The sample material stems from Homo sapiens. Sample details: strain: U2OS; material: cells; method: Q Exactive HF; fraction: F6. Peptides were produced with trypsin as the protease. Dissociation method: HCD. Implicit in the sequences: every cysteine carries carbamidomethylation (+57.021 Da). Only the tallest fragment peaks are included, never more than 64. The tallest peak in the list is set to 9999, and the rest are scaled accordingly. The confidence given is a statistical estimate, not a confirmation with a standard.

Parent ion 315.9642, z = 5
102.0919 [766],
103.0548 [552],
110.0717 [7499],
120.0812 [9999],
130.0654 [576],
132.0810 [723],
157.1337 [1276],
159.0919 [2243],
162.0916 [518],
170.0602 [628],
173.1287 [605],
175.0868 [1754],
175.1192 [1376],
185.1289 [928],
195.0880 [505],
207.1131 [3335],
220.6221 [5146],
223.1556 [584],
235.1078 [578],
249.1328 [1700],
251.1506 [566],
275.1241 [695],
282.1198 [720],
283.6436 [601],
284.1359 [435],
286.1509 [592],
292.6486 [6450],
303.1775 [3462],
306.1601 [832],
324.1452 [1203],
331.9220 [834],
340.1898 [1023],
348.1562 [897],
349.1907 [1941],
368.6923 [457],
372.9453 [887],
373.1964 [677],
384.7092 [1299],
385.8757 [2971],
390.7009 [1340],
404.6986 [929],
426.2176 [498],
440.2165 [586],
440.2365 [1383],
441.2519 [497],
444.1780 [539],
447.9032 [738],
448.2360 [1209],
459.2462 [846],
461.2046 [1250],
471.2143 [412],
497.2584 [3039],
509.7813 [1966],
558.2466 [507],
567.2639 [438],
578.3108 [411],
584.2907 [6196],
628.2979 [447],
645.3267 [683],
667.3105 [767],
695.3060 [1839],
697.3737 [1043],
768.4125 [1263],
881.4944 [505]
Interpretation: SFWHHLALSGHQR
Confidence: 99%
Mods: none; Calculated monoisotopic mass: 1574.7855 Da; Precursor mass error: -0.5 ppm; Bonds covered: 11 of 12; Residues whose order the peaks leave open: S1-F2
Peak annotations: 110.0717: imm H | 120.0812: imm F | 157.1337: LA-CO internal | 159.0919: imm W | 175.1192: y1 | 185.1289: LA internal | 195.0880: GH internal | 207.1131: a2 | 220.6221: y3^2+ | 223.1556: HL-CO internal | 235.1078: b2 | 249.1328: y4^2+ | 251.1506: HL internal | 275.1241: HH internal | 282.1198: SGH internal | 283.6436: y5-H2O^2+ | 284.1359: y5-NH3^2+ | 286.1509: y2-NH3 | 292.6486: y5^2+ | 303.1775: y2 | 324.1452: WH internal | 340.1898: y9^3+ | 348.1562: b5^2+ | 349.1907: y6^2+ | 384.7092: y7^2+ | 385.8757: y10^3+ | 404.6986: b6^2+ | 440.2165: b7^2+ | 440.2365: y3 | 441.2519: y8^2+ | 447.9032: y11^3+ | 448.2360: y11^3+ iso1 | 459.2462: HHLA internal | 461.2046: WHH internal | 471.2143: FWH internal | 497.2584: y4 | 509.7813: y9^2+ | 558.2466: b4 | 567.2639: y5-NH3 | 578.3108: y10^2+ | 584.2907: y5 | 667.3105: a5 | 695.3060: b5 | 697.3737: y6 | 768.4125: y7 | 881.4944: y8